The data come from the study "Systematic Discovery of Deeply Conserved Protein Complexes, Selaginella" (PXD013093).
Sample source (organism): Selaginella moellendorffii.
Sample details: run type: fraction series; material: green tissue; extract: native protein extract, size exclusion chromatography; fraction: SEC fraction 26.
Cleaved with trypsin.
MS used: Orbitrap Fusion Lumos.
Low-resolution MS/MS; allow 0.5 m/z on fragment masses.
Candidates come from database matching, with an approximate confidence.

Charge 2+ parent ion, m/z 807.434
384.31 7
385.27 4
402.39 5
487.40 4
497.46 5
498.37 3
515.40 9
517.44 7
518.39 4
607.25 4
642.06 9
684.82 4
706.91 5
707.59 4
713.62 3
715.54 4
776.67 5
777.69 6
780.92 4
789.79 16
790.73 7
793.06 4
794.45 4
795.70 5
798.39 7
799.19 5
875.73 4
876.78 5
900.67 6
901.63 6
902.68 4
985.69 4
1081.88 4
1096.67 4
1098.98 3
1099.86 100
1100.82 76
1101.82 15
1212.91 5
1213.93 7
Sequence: SNSLIPYELDHVVK (0.90)
Calculated mass: 1612.8461 Da
Share of listed intensity explained: 58%
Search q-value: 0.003
Fragment ions:
- b4-18, 384.31
- b4, 402.39
- a5, 487.40
- b5-18, 497.46
- b5, 515.40
- y10(2+), 607.25
- y8-17, 985.69
- y9-18, 1081.88
- y9, 1099.86
- y9 M+1, 1100.82
- y10, 1212.91